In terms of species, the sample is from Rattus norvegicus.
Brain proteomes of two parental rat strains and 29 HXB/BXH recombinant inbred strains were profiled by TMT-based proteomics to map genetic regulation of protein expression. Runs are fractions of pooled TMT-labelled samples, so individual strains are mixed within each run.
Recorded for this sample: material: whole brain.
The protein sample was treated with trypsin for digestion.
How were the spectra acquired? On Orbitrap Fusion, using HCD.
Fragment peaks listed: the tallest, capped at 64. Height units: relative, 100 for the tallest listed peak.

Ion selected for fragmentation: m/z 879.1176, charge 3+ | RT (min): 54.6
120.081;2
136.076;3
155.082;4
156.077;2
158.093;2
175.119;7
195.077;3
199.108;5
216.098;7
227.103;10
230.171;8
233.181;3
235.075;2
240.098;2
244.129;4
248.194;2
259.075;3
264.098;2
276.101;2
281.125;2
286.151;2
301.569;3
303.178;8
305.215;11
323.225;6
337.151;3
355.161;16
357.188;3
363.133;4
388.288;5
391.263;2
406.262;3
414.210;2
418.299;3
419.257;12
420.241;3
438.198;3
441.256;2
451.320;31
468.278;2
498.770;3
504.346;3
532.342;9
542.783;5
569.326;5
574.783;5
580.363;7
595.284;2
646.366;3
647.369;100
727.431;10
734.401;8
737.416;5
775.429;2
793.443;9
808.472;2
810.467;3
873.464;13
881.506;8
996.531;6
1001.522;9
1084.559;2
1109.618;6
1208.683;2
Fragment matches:
ion	m/z
y(1)	451.320
y(2)	580.363
y(3)	727.431
b(1)	419.257
b(2)	532.342
b(3)	647.369
b(5)	873.464
b(6)	1001.522
y(4)-CH4SO	810.467
y(5)-CH4SO	881.506
y(6)-CH4SO	996.531
y(7)-CH4SO	1109.618
y(8)-CH4SO	1208.683
b(7)-CH4SO	1084.559
a(1)	391.263
a(2)	504.346
PE-CO internal	199.108
SQ internal	216.098
PE internal	227.103
M[Oxidation]S internal	235.075
QM[Oxidation] internal	276.101
PEQ-H2O internal	337.151
PEQ internal	355.161
QM[Oxidation]S internal	363.133
imm F	120.081
whole tag	305.215
Proposed peptide: [TMTpro]-NLDPEQM[Oxidation]SQVLDAM[Oxidation]FEK[TMTpro] (0.90)
Molecular formula: C101[13C]14H185N23[15N]4O38S2 | Theoretical neutral mass: 2634.3166 Da | Share of listed intensity explained: 66% | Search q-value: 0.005 | Organism: Rattus norvegicus | Precursor neutral mass: 2634.331 Da